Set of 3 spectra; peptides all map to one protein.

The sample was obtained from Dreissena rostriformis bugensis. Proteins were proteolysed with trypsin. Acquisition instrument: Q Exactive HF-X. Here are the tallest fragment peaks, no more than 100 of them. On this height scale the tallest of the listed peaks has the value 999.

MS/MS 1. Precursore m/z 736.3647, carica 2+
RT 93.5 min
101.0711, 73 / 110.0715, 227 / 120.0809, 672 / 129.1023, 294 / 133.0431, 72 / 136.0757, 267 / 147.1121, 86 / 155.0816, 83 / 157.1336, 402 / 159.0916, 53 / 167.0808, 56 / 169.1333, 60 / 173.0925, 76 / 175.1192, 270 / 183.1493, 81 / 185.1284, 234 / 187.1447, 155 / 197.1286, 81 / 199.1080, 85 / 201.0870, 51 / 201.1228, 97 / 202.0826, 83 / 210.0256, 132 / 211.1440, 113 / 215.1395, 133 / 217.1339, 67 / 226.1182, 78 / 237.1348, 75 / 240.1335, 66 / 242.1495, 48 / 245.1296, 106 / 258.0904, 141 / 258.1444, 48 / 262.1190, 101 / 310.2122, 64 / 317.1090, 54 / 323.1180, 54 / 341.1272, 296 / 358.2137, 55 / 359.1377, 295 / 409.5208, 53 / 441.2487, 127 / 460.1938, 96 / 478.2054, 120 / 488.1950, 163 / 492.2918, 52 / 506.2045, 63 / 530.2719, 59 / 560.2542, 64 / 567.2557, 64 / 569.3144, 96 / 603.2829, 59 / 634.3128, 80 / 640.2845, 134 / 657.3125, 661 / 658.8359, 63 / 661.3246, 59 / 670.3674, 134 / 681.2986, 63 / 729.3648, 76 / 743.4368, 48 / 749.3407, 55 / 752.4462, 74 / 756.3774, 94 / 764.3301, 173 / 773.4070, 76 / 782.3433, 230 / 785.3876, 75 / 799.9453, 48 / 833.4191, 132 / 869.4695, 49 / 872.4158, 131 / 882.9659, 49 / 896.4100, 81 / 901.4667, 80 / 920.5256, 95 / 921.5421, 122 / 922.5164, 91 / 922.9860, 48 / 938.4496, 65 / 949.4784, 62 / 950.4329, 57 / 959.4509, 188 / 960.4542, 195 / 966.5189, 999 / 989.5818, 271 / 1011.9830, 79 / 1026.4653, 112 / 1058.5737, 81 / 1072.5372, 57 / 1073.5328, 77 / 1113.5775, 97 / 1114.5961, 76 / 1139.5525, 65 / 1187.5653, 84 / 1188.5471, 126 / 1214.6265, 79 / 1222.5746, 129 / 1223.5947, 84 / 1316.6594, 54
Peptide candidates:
- C(+57.02)PTFPLVPPQC(+57.02)R (firm)
Annotated peaks:
ion	m/z
imm Q	101.0711
imm F	120.0809
a1	133.0431
y1	175.1192
b2	258.0904
int(PLV)	310.2122
b3-H2O	341.1272
int(FPL)	358.2137
b3	359.1377
b4-H2O	488.1950
b4	506.2045
y4	560.2542
y5-NH3	640.2845
y5	657.3125
y6	756.3774
y7	869.4695
y8-NH3	949.4784
y8	966.5189
y9	1113.5775
y10	1214.6265

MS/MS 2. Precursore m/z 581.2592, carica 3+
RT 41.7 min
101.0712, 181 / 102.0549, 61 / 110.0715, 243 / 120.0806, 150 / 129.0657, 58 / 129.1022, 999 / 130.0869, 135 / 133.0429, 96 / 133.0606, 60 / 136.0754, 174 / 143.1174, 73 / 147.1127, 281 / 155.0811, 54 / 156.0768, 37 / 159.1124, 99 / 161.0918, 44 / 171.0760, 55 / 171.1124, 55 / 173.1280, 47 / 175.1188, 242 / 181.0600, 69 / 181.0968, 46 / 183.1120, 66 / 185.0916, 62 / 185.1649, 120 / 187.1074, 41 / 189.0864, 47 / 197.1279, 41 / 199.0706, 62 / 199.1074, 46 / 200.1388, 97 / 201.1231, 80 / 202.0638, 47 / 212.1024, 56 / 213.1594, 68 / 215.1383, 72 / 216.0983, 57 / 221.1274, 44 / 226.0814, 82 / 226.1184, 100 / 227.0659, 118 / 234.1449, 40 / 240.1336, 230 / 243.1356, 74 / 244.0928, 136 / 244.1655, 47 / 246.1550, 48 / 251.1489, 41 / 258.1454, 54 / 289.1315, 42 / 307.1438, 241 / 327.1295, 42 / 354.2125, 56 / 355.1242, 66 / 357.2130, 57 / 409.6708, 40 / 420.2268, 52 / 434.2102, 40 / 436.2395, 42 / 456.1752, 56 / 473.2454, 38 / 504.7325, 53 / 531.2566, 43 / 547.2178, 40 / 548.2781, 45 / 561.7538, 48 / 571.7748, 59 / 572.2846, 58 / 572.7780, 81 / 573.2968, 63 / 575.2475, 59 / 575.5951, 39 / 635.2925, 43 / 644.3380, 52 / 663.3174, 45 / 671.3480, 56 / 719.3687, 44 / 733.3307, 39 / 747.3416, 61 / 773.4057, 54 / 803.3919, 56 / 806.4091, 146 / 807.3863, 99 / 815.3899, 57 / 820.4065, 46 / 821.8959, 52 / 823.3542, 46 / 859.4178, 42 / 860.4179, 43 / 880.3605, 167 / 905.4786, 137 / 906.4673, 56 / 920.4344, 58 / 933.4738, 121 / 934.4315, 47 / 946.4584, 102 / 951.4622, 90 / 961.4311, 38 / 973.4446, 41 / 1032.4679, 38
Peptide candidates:
- QDQTFNKGC(+57.02)DQIC(+57.02)K (firm)
Annotated peaks:
ion	m/z
a1	101.0712
imm F	120.0806
y1-H2O	129.1022
y1-NH3	130.0869
imm C(cam)	133.0429
y1	147.1127
a2	216.0983
b2-H2O	226.0814
b2-NH3	227.0659
b2	244.0928
y2-H2O	289.1315
y2	307.1438
b3-NH3	355.1242
y3	420.2268
b4-NH3	456.1752
y8^2	504.7325
y4-NH3	531.2566
y9^2	561.7538
y10^2	635.2925
y5	663.3174
y7	880.3605

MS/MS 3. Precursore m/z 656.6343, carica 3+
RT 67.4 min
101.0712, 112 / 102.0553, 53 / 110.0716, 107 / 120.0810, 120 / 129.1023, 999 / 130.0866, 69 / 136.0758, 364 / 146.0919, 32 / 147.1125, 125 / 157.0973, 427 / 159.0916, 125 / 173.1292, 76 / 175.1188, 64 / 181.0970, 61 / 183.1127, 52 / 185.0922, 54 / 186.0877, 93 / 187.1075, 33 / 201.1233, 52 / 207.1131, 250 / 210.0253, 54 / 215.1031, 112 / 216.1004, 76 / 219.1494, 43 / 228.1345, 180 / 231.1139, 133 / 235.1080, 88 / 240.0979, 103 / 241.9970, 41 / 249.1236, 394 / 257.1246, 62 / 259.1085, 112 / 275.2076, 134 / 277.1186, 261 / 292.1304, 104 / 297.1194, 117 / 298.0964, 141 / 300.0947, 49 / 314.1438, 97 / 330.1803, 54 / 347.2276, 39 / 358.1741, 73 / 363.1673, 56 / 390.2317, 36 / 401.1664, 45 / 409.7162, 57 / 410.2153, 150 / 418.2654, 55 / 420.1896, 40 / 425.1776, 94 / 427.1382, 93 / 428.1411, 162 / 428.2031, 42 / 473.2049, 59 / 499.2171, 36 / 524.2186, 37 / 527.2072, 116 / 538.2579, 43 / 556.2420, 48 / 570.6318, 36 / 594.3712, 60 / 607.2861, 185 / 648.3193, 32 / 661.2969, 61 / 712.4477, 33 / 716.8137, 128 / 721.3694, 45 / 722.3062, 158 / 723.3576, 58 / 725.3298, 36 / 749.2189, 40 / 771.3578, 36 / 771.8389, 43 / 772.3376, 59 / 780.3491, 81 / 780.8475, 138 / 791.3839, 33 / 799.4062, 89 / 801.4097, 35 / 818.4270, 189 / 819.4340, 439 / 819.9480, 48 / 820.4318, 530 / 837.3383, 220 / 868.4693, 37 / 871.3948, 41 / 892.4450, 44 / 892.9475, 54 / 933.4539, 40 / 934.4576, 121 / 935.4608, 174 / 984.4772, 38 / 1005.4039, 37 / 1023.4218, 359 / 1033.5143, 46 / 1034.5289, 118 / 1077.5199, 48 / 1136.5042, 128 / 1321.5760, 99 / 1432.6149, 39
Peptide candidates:
- GVAYQQGQIWDDGC(+57.02)DKK (firm)
Annotated peaks:
ion	m/z
imm Q	101.0712
a2	129.1023
y1-NH3	130.0866
imm Y	136.0758
y1	147.1125
b2	157.0973
imm W	159.0916
y3-NH3^2	187.1075
b3	228.1345
y2	275.2076
int(QQG)	314.1438
int(AYQ)	363.1673
y3	390.2317
int(YQQ)	420.1896
y5	607.2861
y11^2	661.2969
y12-NH3^2	716.8137
y6	722.3062
y12^2	725.3298
y13-H2O^2	780.3491
y13-NH3^2	780.8475
y7	837.3383
y8-H2O	1005.4039
y8	1023.4218
y9	1136.5042
y11	1321.5760
y12-NH3	1432.6149

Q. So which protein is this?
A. VWFC domain-containing protein (DPMN_173125, A0A9D4E237, Dreissena polymorpha).